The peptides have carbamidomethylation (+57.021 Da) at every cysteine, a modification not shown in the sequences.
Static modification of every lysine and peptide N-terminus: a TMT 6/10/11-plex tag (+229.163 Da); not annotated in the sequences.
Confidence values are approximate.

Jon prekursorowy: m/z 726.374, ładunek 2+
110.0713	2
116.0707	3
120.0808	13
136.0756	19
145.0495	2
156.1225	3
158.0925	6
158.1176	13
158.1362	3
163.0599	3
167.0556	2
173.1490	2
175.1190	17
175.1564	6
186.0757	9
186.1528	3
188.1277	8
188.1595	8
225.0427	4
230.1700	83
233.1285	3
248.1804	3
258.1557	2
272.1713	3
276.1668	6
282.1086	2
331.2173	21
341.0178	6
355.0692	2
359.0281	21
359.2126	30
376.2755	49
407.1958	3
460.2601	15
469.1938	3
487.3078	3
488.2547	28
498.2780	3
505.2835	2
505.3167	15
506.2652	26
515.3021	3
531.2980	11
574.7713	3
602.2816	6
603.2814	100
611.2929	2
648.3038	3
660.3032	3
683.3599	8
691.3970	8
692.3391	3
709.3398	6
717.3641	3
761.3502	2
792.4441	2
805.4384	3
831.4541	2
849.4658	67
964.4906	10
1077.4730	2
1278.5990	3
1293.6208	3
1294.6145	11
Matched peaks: y1 +K (376.2755), y2 +E (505.3167), y3 +W (691.3970), y4 +T (792.4441), y5 +G (849.4658), y6 +N(+0.98) (964.4906), b1 +E (359.2126), b2 +E (488.2547), b3 +N(+0.98) (603.2814), b4 +G (660.3032), b5 +T (761.3502), y2-H2O (487.3078), y5-H2O (831.4541), a1 (331.2173), a2 (460.2601), precursor-H2O++ (717.3641), cleaved tag (230.1700)
Top hit: EEN(+0.98)GTWEK (99%)
Modifications: deamidation on N3
Chemical formula: C58[13C]8H100N12[15N]2O22
Theoretical neutral mass: 1450.7346 Da
Cleavages seen: 7 of 7
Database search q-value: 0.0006
Organism: Mus musculus

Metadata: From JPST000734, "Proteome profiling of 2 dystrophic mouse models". The sample analysed here came from Mus musculus. The sample: strain: C57BL/6 background; material: tibialis anterior muscle; health: mixed: healthy and Duchenne muscular dystrophy models; time: 16 weeks of age; multiplexed genotypes: wild type, mdx, mdx52 (3 mice each); fraction: IEF fraction 07. The proteins had been digested by trypsin. Fragmentation was carried out by HCD, with Q Exactive as the instrument.